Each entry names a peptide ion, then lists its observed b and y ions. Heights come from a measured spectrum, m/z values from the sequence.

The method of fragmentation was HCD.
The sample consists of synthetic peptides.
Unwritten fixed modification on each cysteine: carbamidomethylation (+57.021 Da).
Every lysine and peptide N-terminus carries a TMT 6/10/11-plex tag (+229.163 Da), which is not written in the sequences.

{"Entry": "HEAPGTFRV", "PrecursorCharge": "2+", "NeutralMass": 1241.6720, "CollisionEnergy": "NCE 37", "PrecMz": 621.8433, "mz_values": [118.0863, 274.1874, 332.6844, 361.1952, 367.2291, 411.7190, 421.2558, 485.2532, 496.2717, 522.3035, 563.3038, 567.3088, 579.3250, 676.3777, 721.3831, 747.4148, 822.4307, 876.4574, 969.4991], "intensity_values": [20, 50, 20, 50, 589, 70, 50, 20, 819, 20, 360, 999, 30, 450, 120, 669, 170, 500, 90], "label": ["y1+", "y2+", "b4++", "b5++", "b1+", "b6++", "y3+", "b7++", "b2+", "y4+", "b8++", "b3+", "y5+", "y6+", "b5+", "y7+", "b6+", "y8+", "b7+"]}

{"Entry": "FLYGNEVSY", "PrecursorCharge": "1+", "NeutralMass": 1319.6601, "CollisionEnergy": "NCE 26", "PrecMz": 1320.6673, "mz_values": [377.2386, 490.3227, 653.3860, 710.4075, 824.4504, 831.3519, 944.4360, 953.4930, 1052.5614, 1139.5934], "intensity_values": [180, 370, 460, 180, 240, 40, 50, 919, 999, 460], "label": ["b1+", "b2+", "b3+", "b4+", "b5+", "y7+", "y8+", "b6+", "b7+", "b8+"]}

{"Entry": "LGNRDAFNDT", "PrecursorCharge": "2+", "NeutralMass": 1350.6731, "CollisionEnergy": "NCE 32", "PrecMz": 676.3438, "mz_values": [235.0925, 343.2543, 349.1354, 393.2270, 400.2757, 428.7455, 502.2798, 514.3187, 559.3012, 616.8147, 785.4467, 1009.4333], "intensity_values": [20, 50, 10, 290, 10, 30, 30, 10, 100, 999, 10, 30], "label": ["y2+", "b1+", "y3+", "b5++", "b2+", "b6++", "b7++", "b3+", "b8++", "b9++", "b5+", "y9+"]}

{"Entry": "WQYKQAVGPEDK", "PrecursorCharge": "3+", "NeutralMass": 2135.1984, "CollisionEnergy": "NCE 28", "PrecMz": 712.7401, "mz_values": [359.2027, 376.2757, 416.2495, 491.3027, 532.8183, 544.3081, 596.8476, 632.3661, 681.9003, 710.4111, 715.4244, 717.3980, 774.4195, 796.9561, 823.4587, 860.9854, 873.4879, 880.9722, 944.5250], "intensity_values": [42, 375, 125, 83, 125, 83, 250, 541, 999, 416, 83, 208, 541, 83, 42, 125, 125, 291, 83], "label": ["y4++", "y1+", "b1+", "y2+", "b4++", "b2+", "b5++", "b6++", "b7++", "b8++", "y9++", "y4+", "y5+", "y10++", "b10++", "y11++", "y6+", "b11++", "y7+"]}

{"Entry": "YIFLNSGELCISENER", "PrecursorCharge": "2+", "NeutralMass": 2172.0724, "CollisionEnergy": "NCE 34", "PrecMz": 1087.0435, "mz_values": [175.1190, 304.1616, 393.2336, 418.2045, 506.3176, 547.2471, 634.2791, 653.3860, 747.3632, 766.4701, 880.5130, 907.3938, 967.5450, 1020.4778, 1024.5665, 1149.5205, 1153.6091, 1206.5419, 1266.6931, 1293.5740, 1407.6169, 1667.7694], "intensity_values": [300, 40, 999, 230, 759, 50, 140, 559, 70, 330, 170, 90, 80, 140, 50, 30, 130, 90, 60, 130, 140, 90], "label": ["y1+", "y2+", "b1+", "y3+", "b2+", "y4+", "y5+", "b3+", "y6+", "b4+", "b5+", "y7+", "b6+", "y8+", "b7+", "y9+", "b8+", "y10+", "b9+", "y11+", "y12+", "y14+"]}